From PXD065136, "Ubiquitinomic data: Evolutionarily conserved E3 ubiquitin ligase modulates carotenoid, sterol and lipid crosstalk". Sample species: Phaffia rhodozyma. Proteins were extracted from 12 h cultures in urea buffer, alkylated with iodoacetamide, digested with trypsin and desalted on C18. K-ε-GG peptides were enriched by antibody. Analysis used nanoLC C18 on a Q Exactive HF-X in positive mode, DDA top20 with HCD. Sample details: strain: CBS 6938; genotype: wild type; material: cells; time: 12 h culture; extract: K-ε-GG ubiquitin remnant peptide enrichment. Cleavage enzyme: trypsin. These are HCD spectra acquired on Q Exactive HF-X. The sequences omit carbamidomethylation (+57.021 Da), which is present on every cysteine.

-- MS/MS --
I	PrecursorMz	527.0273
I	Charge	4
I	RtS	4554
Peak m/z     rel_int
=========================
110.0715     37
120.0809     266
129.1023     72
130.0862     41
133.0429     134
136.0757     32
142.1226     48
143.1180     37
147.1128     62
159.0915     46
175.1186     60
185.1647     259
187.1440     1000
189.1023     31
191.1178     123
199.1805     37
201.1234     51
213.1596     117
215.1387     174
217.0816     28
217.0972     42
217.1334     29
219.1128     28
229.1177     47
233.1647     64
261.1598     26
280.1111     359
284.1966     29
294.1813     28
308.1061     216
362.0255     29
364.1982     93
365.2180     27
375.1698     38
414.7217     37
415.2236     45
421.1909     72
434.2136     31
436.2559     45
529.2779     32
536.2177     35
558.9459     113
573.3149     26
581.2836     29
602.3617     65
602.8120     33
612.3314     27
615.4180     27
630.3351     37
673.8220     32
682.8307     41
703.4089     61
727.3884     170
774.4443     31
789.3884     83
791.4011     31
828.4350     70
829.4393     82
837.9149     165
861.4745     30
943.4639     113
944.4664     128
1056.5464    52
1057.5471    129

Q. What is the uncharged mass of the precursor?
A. Neutral mass: 2104.080 Da; formula: (m/z − 1.00728) × 4.

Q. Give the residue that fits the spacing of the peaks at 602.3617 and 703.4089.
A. The interval measures 101.0472 and matches threonine (T), residue mass 101.0477.

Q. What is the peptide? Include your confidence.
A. VIAFPPGHFYDSATGEIKR (confidence 99%)

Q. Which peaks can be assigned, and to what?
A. 120.08 immonium F | 185.16 a2 | 837.91 y15^2+ | 213.16 b2 | 558.95 y15^3+ | 789.39 y14^2+ | 602.36 y5 | 703.41 y6 | 175.12 y1 | 110.07 immonium H | 136.08 immonium Y | 774.44 y7 | 861.47 y8 | 284.20 b3
Probably co-isolated: TICFLDTPGHAAFK/3 at m/z 526.60, with 147.11 y1 | 215.14 b2 | 294.18 y2 | 365.22 y3 | 375.17 b3 | 436.26 y4 | 573.31 y5 | 630.34 y6 | 727.39 y7 | 828.44 y8 | 943.46 y9 | 1056.55 y10